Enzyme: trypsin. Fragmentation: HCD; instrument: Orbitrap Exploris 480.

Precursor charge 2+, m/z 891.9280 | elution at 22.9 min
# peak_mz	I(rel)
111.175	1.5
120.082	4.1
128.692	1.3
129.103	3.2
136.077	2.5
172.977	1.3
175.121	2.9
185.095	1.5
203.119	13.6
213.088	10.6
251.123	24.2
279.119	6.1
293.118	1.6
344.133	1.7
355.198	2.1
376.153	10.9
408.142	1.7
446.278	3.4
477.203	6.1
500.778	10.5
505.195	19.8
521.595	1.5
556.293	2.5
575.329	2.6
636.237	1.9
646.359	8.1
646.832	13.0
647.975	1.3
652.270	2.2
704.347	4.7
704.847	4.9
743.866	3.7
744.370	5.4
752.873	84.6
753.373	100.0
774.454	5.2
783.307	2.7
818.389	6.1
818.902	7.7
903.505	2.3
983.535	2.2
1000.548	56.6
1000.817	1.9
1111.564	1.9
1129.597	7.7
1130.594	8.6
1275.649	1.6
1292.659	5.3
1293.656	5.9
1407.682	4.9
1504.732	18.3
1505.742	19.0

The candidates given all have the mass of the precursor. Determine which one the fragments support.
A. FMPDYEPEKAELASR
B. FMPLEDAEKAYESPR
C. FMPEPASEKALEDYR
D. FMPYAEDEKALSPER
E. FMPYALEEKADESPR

It is A, FMPDYEPEKAELASR. Ion matches (b and y): 17 for A, 7 for B, 7 for C, 7 for D and 7 for E.

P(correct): 99%
Marked peaks: immonium F (120.08), immonium Y (136.08), y1 (175.12), internal PD-CO (185.10), internal PD (213.09), a2 (251.12), b2 (279.12), internal YE (293.12), internal MPD (344.13), internal PEK (355.20), internal PDY (376.15), internal DYE (408.14), y4 (446.28), y9++ (500.78), internal PDYE (505.20), y10-H2O++ (556.29), y5 (575.33), y6 (646.36), y11++ (646.83), y12++ (704.35), y12++ iso1 (704.85), y13-H2O++ (743.87), y13-NH3++ (744.37), y13++ (752.87), y13++ iso1 (753.37), y7 (774.45), b6 (783.31), y14++ (818.39), y8 (903.51), y9-NH3 (983.54), y9 (1000.55), y10 (1129.60), y10 iso1 (1130.59), y11-NH3 (1275.65), y11 (1292.66), y11 iso1 (1293.66), y12 (1407.68), y13 (1504.73), y13 iso1 (1505.74)